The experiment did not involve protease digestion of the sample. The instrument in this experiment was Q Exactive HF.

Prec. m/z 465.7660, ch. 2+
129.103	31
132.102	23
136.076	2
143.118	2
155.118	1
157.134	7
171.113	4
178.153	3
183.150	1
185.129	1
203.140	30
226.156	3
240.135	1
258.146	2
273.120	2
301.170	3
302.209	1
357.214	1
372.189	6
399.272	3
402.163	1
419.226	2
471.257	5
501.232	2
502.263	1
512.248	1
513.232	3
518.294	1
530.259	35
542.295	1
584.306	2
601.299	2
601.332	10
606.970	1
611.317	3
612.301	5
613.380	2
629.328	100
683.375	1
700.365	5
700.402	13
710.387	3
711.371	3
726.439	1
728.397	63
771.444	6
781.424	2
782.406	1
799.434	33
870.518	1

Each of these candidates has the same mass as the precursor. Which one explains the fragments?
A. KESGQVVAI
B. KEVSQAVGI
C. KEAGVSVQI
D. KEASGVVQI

Selected: A, KESGQVVAI. b and y ions matched in the spectrum: 8 for A, 4 for B, 3 for C and 3 for D.

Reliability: 0.99
Fragment matches: y1 at 132.102, int. VA-CO at 143.118, int. VA at 171.113, y2-H2O at 185.129, y2 at 203.140, b2-H2O at 240.135, b2 at 258.146, int. SGQ at 273.120, y3 at 302.209, int. SGQV at 372.189, int. ESGQ at 402.163, a5 at 502.263, b5-H2O at 512.248, b5-NH3 at 513.232, b5 at 530.259, a6 at 601.332, b6-H2O at 611.317, b6-NH3 at 612.301, b6 at 629.328, a7 at 700.402, b7-H2O at 710.387, b7-NH3 at 711.371, b7 at 728.397, a8 at 771.444, b8-H2O at 781.424, b8-NH3 at 782.406, b8 at 799.434